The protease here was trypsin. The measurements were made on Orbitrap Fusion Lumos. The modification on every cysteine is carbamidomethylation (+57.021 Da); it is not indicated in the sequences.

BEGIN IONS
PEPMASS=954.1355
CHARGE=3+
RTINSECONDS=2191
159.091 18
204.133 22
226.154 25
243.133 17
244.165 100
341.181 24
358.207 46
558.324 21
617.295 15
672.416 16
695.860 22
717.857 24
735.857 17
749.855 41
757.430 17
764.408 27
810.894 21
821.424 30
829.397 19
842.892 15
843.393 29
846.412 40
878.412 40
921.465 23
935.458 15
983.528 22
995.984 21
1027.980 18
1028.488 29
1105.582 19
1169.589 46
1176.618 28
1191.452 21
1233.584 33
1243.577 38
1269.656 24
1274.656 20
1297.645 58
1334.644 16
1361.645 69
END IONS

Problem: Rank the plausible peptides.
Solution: RLYAM(+15.99)IGPEGEQHWAIADFTSINPK
Posterior probability: 99%

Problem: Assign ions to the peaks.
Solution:
y2 244.165
b12 1361.645
b12-CH4SO 1297.645
y3 358.207
b11-CH4SO 1169.589
b13++ 749.855
b15++ 878.412
b22-NH3++ 1243.577
b11 1233.584
b7 821.424
b18++ iso1 1028.488
b14++ iso1 843.393
y11 1176.618
b6 764.408
y2-H2O 226.154
y3-NH3 341.181
y8 921.465
b9-CH4SO 983.528
y5 558.324
y10 1105.582
W immonium 159.091
b18++ 1027.980
b7-CH4SO 757.430
b14++ 842.892
b11++ 617.295

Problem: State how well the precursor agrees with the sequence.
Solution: The error is -5.8 ppm relative to the theoretical m/z of 954.1411.

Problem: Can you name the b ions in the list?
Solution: b6, b7, b11, b12, b13, b14, b15 and b18.